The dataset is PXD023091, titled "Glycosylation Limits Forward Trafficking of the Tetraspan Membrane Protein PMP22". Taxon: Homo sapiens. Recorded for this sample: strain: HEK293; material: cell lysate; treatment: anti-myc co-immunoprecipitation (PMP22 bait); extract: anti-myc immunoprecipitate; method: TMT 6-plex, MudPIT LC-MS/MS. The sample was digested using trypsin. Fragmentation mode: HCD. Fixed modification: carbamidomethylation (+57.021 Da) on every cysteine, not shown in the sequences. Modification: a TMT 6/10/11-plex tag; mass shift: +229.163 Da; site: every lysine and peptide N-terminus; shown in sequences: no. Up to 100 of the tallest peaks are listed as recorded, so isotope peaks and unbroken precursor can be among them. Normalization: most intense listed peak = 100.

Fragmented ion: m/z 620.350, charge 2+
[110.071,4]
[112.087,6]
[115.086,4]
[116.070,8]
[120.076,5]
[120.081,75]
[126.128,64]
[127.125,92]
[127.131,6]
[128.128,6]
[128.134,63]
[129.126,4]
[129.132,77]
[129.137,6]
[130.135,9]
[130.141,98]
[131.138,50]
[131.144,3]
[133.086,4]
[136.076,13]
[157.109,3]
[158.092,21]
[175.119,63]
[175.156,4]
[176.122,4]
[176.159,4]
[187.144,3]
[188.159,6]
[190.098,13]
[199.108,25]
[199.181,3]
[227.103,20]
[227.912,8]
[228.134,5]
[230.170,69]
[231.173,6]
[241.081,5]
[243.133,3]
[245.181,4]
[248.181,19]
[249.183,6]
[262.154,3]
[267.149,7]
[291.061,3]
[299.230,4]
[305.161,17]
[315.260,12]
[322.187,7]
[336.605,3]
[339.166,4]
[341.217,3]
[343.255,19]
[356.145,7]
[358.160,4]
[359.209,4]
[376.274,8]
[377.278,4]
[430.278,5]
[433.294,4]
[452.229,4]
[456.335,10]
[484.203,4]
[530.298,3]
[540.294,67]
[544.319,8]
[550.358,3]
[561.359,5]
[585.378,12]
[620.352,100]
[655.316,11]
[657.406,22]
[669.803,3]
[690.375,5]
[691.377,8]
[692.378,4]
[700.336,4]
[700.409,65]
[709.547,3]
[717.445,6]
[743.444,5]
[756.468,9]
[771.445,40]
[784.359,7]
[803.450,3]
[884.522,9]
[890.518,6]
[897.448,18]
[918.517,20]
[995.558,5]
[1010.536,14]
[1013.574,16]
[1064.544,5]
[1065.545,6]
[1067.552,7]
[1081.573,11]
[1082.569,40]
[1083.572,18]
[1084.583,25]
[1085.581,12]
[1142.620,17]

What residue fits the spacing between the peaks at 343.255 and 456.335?
The observed gap, 113.080, agrees with the residue mass of leucine or isoleucine (L/I), 113.084.

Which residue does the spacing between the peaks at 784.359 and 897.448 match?
gap=113.089; residue=leucine or isoleucine (L/I); residue mass=113.084

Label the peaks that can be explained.
y1: 175.119
y2: 322.187
y4: 540.294
y5: 655.316
y6: 784.359
y7: 897.448
b1: 343.255
b2: 456.335
b3: 585.378
b4: 700.409
b5: 771.445
b6: 918.517
y1-H2O: 157.109
y1-NH3: 158.092
y2-NH3: 305.161
y3-NH3: 452.229
a1: 315.260
a6: 890.518
prec^2+: 620.352
int LE: 243.133
int LED: 358.160
imm. R-NH3: 112.087
imm. F: 120.081
cleaved tag: 230.170
tag reporter: 126.128
tag reporter: 127.125
tag reporter: 127.131
tag reporter: 128.128
tag reporter: 128.134
tag reporter: 129.126
tag reporter: 129.132
tag reporter: 129.137
tag reporter: 130.135
tag reporter: 130.141
tag reporter: 131.138
tag reporter: 131.144
y1 isotope: 176.122
cleaved tag isotope: 231.173

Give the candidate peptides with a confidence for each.
1. LLEDAFFR (0.99)

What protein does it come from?
Probable ATP-dependent RNA helicase DHX34 (DHX34, Q14147), residues 38 to 45.

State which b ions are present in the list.
b1, b2, b3, b4, b5 and b6.